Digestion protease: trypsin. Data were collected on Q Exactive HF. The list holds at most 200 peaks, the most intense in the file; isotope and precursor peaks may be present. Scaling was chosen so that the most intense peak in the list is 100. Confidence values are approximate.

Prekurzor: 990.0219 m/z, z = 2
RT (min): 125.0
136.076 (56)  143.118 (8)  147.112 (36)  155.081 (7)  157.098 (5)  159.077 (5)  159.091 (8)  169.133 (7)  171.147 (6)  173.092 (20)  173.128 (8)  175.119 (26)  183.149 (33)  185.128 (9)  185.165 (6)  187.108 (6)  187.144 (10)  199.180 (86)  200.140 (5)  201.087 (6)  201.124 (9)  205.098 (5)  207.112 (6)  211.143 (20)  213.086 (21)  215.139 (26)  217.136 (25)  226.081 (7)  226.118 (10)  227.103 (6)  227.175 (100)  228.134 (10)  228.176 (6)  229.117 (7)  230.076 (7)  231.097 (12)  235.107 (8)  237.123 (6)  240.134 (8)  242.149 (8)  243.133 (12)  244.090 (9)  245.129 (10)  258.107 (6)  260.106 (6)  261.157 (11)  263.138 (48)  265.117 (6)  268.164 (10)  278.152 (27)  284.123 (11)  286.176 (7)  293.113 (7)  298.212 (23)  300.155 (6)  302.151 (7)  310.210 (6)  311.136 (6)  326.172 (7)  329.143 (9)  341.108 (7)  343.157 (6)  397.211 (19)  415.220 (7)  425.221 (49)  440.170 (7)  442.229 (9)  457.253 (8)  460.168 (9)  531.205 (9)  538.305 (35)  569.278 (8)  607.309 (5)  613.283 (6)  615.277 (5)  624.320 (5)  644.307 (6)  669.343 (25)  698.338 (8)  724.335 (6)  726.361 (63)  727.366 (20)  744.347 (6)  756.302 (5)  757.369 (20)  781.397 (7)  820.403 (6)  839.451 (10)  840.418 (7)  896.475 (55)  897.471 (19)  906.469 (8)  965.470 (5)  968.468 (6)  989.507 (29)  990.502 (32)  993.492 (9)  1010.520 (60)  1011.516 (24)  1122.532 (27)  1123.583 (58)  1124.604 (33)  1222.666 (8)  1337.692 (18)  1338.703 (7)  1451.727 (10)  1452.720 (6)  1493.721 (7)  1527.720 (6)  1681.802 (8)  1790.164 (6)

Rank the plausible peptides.
ILATENDVLNGLGMLFMK
Match confidence: firm
Not ruled out: nothing close

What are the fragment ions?
147.11 y1+, 278.15 y2+, 425.22 y3+, 538.31 y4+, 669.34 y5+, 726.36 y6+, 839.45 y7+, 896.48 y8+, 1010.52 y9+, 1222.67 y11+, 1337.69 y12+, 1451.73 y13+, 227.18 b2+, 298.21 b3+, 757.37 b7+, 993.49 y9-NH3+, 199.18 a2+, 155.08 internal AT-H2O, 173.09 internal AT, 185.13 internal LA, 200.14 internal LN-CO, 213.09 internal TE-H2O, 217.14 internal ML-CO, 226.08 internal EN-H2O, 228.13 internal LN, 230.08 internal ND, 231.10 internal TE, 244.09 internal EN, 245.13 internal ML, 261.16 internal LF, 268.16 internal LAT-H2O, 286.18 internal LAT, 302.15 internal LGM, 329.14 internal NDV, 415.22 internal LATE, 442.23 internal NDVL, 460.17 internal TEND, 228.18 b2+ isotope, 727.37 y6+ isotope, 897.47 y8+ isotope, 1011.52 y9+ isotope, 1338.70 y12+ isotope, 1452.72 y13+ isotope